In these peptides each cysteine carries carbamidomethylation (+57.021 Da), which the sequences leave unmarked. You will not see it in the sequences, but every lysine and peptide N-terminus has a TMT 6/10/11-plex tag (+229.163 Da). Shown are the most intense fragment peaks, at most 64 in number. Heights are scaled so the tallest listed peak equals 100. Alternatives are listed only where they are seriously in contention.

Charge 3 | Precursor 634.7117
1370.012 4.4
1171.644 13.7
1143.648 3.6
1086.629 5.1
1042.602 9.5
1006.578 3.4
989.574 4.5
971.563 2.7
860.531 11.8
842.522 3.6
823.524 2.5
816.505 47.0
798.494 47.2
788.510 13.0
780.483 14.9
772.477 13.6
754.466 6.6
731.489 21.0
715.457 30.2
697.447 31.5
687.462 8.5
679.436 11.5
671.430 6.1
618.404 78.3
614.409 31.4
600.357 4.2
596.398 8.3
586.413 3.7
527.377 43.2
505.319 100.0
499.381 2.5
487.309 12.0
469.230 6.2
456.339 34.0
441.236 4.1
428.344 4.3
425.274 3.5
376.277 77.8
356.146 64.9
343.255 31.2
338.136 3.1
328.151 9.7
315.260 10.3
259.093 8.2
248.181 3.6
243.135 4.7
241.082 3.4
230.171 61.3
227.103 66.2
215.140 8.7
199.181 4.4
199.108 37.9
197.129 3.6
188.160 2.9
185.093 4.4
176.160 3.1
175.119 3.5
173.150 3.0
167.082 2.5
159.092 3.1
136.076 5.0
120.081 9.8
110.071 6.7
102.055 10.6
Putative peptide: LLASTTPEEILEK (99%)
PTMs: only the fixed ones | Molecular formula: C80[13C]8H150N16[15N]2O27 | Calculated mass: 1901.1127 Da | Precursor error: +0.3 ppm | Matched intensity: 88% | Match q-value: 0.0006 | Species: Homo sapiens | Order taken from the database: none
Annotation: 102.06 E immonium, 199.11 int(TP), 215.14 int(EI-CO), 227.10 int(PE), 230.17 whole tag, 241.08 int(EE-H2O), 243.14 int(EI), 259.09 int(EE), 315.26 a1, 328.15 int(TPE), 338.14 int(PEE-H2O), 343.26 b1, 356.15 int(PEE), 376.28 y1, 428.34 a2, 456.34 b2, 469.23 int(PEEI), 487.31 y2-H2O, 499.38 a3, 505.32 y2, 527.38 b3, 586.41 a4, 596.40 b4-H2O, 614.41 b4, 618.40 y3, 687.46 a5, 697.45 b5-H2O, 715.46 b5, 731.49 y4, 788.51 a6, 798.49 b6-H2O, 816.51 b6, 842.52 y5-H2O, 860.53 y5, 971.56 y6-H2O, 989.57 y6, 1042.60 b8, 1086.63 y7, 1143.65 a9, 1171.64 b9

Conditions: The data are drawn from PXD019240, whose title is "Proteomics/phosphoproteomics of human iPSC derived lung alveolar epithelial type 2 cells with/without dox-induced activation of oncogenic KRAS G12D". In terms of species, the sample is from Homo sapiens. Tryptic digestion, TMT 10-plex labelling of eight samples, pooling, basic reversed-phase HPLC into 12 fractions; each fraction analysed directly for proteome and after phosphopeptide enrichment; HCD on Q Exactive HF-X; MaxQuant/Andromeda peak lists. Sample details: strain: iPSC line with NKX2-1 GFP and SFTPC tdTomato reporters; material: iPSC-derived alveolar epithelial type 2 cells; genotype: doxycycline-inducible KRAS G12D in AAVS1; extract: whole proteome; tmt mix: doxycycline vs vehicle. Digestion: trypsin. Instrument for these spectra: Q Exactive HF-X. The peak lists were processed by MaxQuant, which moves fragments of known charge to their 1+ m/z.